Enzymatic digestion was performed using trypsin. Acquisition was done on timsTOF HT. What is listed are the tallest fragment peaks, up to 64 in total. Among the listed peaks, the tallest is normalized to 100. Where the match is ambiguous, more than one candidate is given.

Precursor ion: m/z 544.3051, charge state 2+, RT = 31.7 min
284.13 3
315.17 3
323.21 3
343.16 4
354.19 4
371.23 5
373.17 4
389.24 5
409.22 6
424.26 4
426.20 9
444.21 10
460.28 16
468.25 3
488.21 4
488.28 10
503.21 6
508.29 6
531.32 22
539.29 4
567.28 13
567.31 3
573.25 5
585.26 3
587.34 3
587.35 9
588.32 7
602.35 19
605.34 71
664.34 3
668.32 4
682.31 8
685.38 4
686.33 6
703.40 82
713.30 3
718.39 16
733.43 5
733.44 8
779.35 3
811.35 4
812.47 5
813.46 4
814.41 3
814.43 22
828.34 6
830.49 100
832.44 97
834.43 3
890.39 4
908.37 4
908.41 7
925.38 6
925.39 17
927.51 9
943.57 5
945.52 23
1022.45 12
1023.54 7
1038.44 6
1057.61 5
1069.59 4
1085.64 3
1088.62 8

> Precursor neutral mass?
In daltons, 1086.596, from (m/z − 1.00728) × 2.

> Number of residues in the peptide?
Residues: 11.

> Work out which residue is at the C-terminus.
Lysine, i.e. K.

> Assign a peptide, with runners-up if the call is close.
AAIETAAAELK (confidence 0.99)

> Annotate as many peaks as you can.
TAAA internal 315.17, AAAE internal 343.16, y3-H2O 371.23, ETAA internal 373.17, y3 389.24, y4 460.28, y5 531.32, b6-H2O 539.29, y6 602.35, y7-H2O 685.38, y7 703.40, y8-H2O 814.43, y8 832.44, y9-H2O 927.51, y9 945.52

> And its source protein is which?
Chaperone protein DnaK (dnaK, A0A3M7LBM4), residues 557 to 567.

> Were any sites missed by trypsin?
None were missed.

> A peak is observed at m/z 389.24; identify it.
m/z 389.24 represents y3, namely the last 3 residues (ELK), charge 1+.